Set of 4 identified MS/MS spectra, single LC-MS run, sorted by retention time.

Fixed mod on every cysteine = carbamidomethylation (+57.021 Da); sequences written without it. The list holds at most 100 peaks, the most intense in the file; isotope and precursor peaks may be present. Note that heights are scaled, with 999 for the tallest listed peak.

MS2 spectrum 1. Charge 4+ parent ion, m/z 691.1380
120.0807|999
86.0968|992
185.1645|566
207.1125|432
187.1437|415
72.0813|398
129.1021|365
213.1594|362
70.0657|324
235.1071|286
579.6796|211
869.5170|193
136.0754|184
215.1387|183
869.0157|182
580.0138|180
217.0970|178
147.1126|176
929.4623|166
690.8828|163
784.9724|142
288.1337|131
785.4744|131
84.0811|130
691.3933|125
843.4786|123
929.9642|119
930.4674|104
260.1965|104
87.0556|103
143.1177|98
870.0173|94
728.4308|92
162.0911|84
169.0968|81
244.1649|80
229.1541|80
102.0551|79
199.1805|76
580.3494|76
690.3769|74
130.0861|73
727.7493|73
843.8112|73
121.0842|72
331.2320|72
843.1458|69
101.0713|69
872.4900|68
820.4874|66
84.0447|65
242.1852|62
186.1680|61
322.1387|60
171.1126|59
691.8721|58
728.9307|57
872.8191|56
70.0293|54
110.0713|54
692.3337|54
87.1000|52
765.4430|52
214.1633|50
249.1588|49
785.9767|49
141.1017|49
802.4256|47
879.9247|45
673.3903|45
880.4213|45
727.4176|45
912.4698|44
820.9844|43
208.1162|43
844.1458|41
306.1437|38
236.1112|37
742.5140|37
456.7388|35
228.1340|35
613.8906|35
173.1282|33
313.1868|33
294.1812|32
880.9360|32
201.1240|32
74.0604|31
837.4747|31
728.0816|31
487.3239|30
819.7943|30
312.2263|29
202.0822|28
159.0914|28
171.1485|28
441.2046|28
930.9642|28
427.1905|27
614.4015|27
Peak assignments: 147.1126 [y1], 74.0604 [y1^2], 260.1965 [y2], 331.2320 [y3], 742.5140 [y7], 613.8906 [y11^2], 728.4308 [y13^2], 784.9724 [y14^2], 820.4874 [y15^2], 869.0157 [y16^2], 579.6796 [y16^3], 727.4176 [y20^3], 843.1458 [y23^3], 235.1071 [b2], 306.1437 [b3], 872.4900 [b24^3], 129.1021 [y1-18], 130.0861 [y1-17], 242.1852 [y2-18], 217.0970 [b2-18], 288.1337 [b3-18], 207.1125 [a2], 141.1017 [internal PA-28], 143.1177 [internal GL-28], 169.0968 [internal PA], 171.1126 [internal GL], 202.0822 [internal NS], 228.1340 [internal LN], 322.1387 [internal SAY], 70.0657 [immonium P], 84.0447 [immonium E-18], 84.0811 [immonium K-17], 86.0968 [immonium L/I], 87.0556 [immonium N], 102.0551 [immonium E], 120.0807 [immonium F], 136.0754 [immonium Y], 87.1000 [immonium L/I+i], 121.0842 [immonium F+i], 208.1162 [a2+i], 236.1112 [b2+i], 580.0138 [y16^3+i], 580.3494 [y16^3+2i], 727.7493 [y20^3+i], 728.0816 [y20^3+2i], 728.9307 [y13^2+i], 785.4744 [y14^2+i], 785.9767 [y14^2+2i], 820.9844 [y15^2+i], 843.4786 [y23^3+i], 843.8112 [y23^3+2i], 844.1458 [y23^3+3i], 869.5170 [y16^2+i], 870.0173 [y16^2+2i], 872.8191 [b24^3+i]
Peptide call: FSAYIKNSNPALNDNLEKGLLKALK, very high
Error: +2.0 ppm
From protein: Chloride intracellular channel protein 1 (CLIC1, O00299)

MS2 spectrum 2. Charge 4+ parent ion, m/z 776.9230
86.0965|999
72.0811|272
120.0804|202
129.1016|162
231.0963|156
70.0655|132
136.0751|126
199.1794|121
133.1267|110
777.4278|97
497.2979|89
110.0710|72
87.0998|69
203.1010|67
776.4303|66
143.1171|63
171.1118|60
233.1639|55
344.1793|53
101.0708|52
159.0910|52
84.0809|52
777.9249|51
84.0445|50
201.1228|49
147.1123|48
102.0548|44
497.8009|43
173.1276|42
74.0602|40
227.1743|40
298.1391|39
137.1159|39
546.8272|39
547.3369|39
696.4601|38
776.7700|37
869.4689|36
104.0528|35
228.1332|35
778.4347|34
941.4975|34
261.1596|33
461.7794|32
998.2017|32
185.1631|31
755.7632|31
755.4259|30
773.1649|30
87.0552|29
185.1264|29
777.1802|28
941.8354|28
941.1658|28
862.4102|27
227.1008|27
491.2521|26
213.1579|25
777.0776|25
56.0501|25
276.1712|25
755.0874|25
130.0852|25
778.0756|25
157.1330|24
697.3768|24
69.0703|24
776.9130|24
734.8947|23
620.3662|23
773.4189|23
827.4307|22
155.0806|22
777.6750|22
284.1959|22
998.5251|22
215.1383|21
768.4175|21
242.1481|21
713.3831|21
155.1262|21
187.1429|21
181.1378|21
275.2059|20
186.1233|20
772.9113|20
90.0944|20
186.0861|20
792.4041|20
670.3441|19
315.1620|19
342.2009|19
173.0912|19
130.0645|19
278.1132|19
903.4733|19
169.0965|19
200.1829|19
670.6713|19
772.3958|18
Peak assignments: 147.1123 [y1], 74.0602 [y1^2], 275.2059 [y2], 697.3768 [y6], 768.4175 [y7], 869.4689 [y8], 827.4307 [y15^2], 670.3441 [y18^3], 941.1658 [y25^3], 171.1118 [b2], 284.1959 [b3], 129.1016 [y1-18], 130.0852 [y1-17], 143.1171 [a2], 72.0811 [immonium V], 84.0445 [immonium E-18], 84.0809 [immonium K-17], 86.0965 [immonium L/I], 87.0552 [immonium N], 101.0708 [immonium Q], 102.0548 [immonium E], 136.0751 [immonium Y], 159.0910 [immonium W], 87.0998 [immonium L/I+i], 941.4975 [y25^3+i], 941.8354 [y25^3+2i]
Peptide call: LGINSLQELKQNIAKGWQDVTATSAYKK, high
Error: -1.2 ppm
From protein: Tumor protein D52 (TPD52, P55327)

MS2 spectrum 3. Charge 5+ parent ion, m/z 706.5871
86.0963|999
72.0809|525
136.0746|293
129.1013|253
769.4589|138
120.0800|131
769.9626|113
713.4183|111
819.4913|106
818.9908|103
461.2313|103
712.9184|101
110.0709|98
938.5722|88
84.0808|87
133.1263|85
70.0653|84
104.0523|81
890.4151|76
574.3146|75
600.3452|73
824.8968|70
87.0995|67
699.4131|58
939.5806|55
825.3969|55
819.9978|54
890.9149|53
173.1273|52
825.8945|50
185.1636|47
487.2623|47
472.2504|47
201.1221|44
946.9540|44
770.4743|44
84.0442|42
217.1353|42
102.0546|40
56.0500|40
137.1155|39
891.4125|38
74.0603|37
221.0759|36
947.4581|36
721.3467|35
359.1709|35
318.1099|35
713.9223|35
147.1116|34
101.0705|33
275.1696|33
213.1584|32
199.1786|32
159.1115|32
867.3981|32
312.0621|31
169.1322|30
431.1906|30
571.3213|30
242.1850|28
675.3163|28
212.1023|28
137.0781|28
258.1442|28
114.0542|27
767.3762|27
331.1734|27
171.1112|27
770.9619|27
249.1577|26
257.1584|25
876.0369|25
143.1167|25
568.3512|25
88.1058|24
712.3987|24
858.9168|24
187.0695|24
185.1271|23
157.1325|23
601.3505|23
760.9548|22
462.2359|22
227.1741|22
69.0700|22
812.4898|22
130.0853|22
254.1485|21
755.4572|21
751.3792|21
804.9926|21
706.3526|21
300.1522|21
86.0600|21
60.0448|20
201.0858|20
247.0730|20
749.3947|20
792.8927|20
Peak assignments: 147.1116 [y1], 74.0603 [y1^2], 275.1696 [y2], 461.2313 [y4], 574.3146 [y5], 721.3467 [y6], 675.3163 [y11^2], 767.3762 [y13^2], 824.8968 [y14^2], 890.4151 [y15^2], 946.9540 [y16^2], 751.3792 [y19^3], 185.1271 [b2], 568.3512 [b5], 712.3987 [b7], 938.5722 [b9], 712.9184 [b14^2], 769.4589 [b15^2], 818.9908 [b16^2], 129.1013 [y1-18], 130.0853 [y1-17], 257.1584 [y2-18], 258.1442 [y2-17], 792.8927 [y14-64^2], 760.9548 [b15-17^2], 157.1325 [a2], 143.1167 [internal LG-28], 171.1112 [internal LG], 173.1273 [internal SL-28], 185.1636 [internal LV-28], 187.0695 [internal DA], 199.1786 [internal LL-28], 201.1221 [internal SL], 212.1023 [internal PGG], 213.1584 [internal LV], 227.1741 [internal LL], 242.1850 [internal LK], 247.0730 [internal MD], 300.1522 [internal DAL], 318.1099 [internal MDA], 359.1709 [internal PGGF], 431.1906 [internal IMDA], 472.2504 [internal PGGFL], 571.3213 [internal PGGFLV], 60.0448 [immonium S], 70.0653 [immonium P], 72.0809 [immonium V], 84.0442 [immonium E-18], 84.0808 [immonium K-17], 86.0963 [immonium L/I], 101.0705 [immonium Q], 102.0546 [immonium E], 104.0523 [immonium M], 120.0800 [immonium F], 136.0746 [immonium Y], 87.0995 [immonium L/I+i], 137.0781 [immonium Y+i], 462.2359 [y4+i], 713.4183 [b14^2+i], 713.9223 [b14^2+2i], 769.9626 [b15^2+i], 819.4913 [b16^2+i], 819.9978 [b16^2+2i], 825.3969 [y14^2+i], 825.8945 [y14^2+2i], 890.9149 [y15^2+i], 891.4125 [y15^2+2i], 939.5806 [b9+i], 947.4581 [y16^2+i]
Peptide call: ALRNLGSLLKPGGFLVIMDALKSSYYM[+15.9949]IGEQK, very high
Error: +3.0 ppm
From protein: Nicotinamide N-methyltransferase (NNMT, P40261)

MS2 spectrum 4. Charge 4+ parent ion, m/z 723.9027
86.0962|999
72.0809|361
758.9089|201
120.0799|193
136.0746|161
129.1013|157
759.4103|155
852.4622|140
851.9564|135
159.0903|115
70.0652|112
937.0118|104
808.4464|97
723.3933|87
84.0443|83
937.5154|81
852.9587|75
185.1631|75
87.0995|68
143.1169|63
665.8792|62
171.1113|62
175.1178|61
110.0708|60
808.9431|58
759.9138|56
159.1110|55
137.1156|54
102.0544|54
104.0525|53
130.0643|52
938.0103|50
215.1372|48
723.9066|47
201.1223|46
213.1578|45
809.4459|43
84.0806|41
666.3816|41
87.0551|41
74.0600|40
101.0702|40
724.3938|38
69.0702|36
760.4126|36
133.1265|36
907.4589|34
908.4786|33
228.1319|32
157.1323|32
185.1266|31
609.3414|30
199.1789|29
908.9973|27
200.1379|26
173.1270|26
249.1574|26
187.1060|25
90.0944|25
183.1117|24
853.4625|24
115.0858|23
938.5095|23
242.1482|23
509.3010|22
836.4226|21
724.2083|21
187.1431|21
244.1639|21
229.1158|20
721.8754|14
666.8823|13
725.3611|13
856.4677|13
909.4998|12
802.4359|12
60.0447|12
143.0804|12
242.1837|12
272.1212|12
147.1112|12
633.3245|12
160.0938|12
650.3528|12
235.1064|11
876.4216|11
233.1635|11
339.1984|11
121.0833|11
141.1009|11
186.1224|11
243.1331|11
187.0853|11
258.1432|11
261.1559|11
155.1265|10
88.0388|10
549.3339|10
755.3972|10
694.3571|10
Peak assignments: 175.1178 [y1], 509.3010 [y8^2], 609.3414 [y10^2], 665.8792 [y11^2], 758.9089 [y13^2], 808.4464 [y14^2], 851.9564 [y15^2], 937.0118 [y17^2], 242.1837 [b2], 650.3528 [b6], 836.4226 [b7], 907.4589 [b8], 141.1009 [b3-18^2], 633.3245 [b6-17], 143.1169 [internal IG-28], 157.1323 [internal AI-28], 159.1110 [internal SV-28], 171.1113 [internal IG], 173.1270 [internal LS-28], 183.1117 [internal LS-18], 185.1266 [internal AI], 186.1224 [internal KG], 187.1060 [internal SV], 200.1379 [internal NL-28], 201.1223 [internal LS], 228.1319 [internal NL], 229.1158 [internal DL], 242.1482 [internal AIG], 258.1432 [internal GLS], 60.0447 [immonium S], 72.0809 [immonium V], 74.0600 [immonium T], 84.0443 [immonium E-18], 84.0806 [immonium K-17], 86.0962 [immonium L/I], 87.0551 [immonium N], 88.0388 [immonium D], 102.0544 [immonium E], 104.0525 [immonium M], 136.0746 [immonium Y], 159.0903 [immonium W], 87.0995 [immonium L/I+i], 160.0938 [immonium W+i], 666.3816 [y11^2+i], 666.8823 [y11^2+2i], 759.4103 [y13^2+i], 759.9138 [y13^2+2i], 760.4126 [y13^2+3i], 808.9431 [y14^2+i], 809.4459 [y14^2+2i], 852.4622 [y15^2+i], 852.9587 [y15^2+2i], 853.4625 [y15^2+3i], 937.5154 [y17^2+i], 938.0103 [y17^2+2i], 938.5095 [y17^2+3i]
Peptide call: LKGYTSWAIGLSVADLAESIMKNLRR, high
Error: +4.3 ppm
From protein: L-lactate dehydrogenase A chain (LDHA, P00338)

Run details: The material is from Homo sapiens. Recorded for this sample: strain: U2OS; material: cells; method: SILAC labelling, Q Exactive. The protease used was trypsin. The peptide ions were fragmented by HCD.